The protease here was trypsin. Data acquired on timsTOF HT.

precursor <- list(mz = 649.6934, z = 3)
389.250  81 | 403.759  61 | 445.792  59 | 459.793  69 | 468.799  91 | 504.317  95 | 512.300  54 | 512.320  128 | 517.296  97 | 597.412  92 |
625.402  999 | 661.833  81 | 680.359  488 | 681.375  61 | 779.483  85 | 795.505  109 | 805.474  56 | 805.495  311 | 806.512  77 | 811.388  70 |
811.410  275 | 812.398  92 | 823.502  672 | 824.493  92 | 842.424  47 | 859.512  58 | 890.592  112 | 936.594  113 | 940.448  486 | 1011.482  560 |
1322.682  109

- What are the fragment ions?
  y4	517.296
y5	680.359
y6	811.410
y7	940.448
y8	1011.482
y11	1322.682
y11++	661.833
b4	512.320
b5	625.402
b7	823.502
b8	936.594
b8++	468.799
b9++	504.317
b7-H2O	805.495
b8-H2O++	459.793
a5	597.412
a7	795.505

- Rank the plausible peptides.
  RLELLPTIAEMYEQLK [99%]

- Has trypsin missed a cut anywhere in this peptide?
  1, on the C-terminal side of R1.